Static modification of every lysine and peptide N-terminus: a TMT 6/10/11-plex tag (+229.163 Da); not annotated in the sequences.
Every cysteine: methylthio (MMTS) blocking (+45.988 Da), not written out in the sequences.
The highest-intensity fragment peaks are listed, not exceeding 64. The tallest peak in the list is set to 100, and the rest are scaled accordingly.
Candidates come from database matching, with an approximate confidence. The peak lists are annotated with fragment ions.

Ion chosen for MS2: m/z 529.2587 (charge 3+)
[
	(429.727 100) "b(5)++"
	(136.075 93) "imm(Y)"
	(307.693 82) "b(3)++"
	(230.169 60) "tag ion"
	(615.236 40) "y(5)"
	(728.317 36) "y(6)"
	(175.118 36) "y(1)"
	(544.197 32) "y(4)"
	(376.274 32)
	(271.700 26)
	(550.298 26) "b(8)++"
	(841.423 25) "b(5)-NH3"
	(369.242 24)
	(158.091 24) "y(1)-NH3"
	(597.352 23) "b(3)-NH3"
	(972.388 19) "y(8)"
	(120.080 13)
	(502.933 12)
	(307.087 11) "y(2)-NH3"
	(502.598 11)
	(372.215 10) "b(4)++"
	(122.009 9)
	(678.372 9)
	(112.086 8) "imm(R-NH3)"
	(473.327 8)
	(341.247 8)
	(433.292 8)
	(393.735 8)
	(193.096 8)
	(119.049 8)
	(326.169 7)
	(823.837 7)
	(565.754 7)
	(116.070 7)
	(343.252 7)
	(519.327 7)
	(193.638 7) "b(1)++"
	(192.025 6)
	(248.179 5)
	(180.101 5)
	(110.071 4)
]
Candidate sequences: {"RLDEDLAGYCR": "almost certain, 99%"}
Modified residues: only the fixed ones | Elemental formula: C63[13C]4H109N18[15N]O21S2 | Precursor mass error: -3.1 ppm | Share of listed intensity explained: 72% | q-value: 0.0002 | Neutral mass: 1584.754 Da

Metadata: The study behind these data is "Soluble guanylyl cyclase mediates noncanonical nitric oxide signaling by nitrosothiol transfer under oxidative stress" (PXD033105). The study covers Mus musculus and Rattus norvegicus. The peptides result from digestion with trypsin. Acquisition instrument: Q Exactive HF.